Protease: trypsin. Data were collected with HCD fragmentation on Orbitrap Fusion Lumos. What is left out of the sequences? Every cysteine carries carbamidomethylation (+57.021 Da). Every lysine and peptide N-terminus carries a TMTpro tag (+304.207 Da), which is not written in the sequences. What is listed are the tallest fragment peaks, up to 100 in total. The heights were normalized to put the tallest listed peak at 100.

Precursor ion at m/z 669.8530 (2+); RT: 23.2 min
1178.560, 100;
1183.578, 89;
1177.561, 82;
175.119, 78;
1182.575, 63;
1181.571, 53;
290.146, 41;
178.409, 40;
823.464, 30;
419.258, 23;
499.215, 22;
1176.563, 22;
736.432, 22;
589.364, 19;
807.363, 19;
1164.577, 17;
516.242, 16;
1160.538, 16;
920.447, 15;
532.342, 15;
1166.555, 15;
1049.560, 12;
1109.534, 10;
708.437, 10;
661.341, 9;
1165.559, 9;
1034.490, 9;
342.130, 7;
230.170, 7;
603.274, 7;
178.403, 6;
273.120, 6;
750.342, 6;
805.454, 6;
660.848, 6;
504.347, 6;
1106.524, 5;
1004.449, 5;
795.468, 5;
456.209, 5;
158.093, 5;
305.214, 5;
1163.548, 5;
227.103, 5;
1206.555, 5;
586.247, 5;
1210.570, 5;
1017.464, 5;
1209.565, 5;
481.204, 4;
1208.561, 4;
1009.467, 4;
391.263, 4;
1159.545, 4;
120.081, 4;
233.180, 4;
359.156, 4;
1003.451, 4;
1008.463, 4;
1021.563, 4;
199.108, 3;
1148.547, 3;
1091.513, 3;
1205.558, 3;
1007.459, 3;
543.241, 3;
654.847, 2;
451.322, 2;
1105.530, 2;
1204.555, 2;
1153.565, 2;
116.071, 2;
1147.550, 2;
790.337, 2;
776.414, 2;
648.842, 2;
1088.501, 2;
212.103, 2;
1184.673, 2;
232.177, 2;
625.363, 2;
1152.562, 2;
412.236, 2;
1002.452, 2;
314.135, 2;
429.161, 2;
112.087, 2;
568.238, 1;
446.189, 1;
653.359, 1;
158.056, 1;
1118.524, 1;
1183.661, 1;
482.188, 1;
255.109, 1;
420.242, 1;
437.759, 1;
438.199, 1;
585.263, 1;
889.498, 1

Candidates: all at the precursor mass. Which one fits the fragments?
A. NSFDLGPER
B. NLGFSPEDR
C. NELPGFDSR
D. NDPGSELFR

Option: B; peptide: NLGFSPEDR. The b and y ion matches total 5 for A, 14 for B, 4 for C and 4 for D.

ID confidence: confident, 99%
Interpreted peaks: [(175.119, "y1"), (290.146, "y2"), (823.464, "b5"), (419.258, "b1"), (499.215, "y4-NH3"), (736.432, "b4"), (589.364, "b3"), (807.363, "y7"), (1164.577, "b8"), (516.242, "y4"), (920.447, "y8"), (532.342, "b2"), (1049.560, "b7"), (708.437, "a4"), (661.341, "prec-NH3²⁺"), (342.130, "PED internal"), (603.274, "y5"), (273.120, "y2-NH3"), (750.342, "y6"), (805.454, "b5-H2O"), (660.848, "prec-H2O²⁺"), (504.347, "a2"), (795.468, "a5"), (158.093, "y1-NH3"), (305.214, "cleaved tag"), (586.247, "y5-NH3"), (391.263, "a1"), (120.081, "imm(F)"), (1021.563, "a7"), (1147.550, "b8-NH3"), (790.337, "y7-NH3"), (314.135, "SPE internal"), (429.161, "SPED internal"), (112.087, "imm(R-NH3)"), (585.263, "y5-H2O")]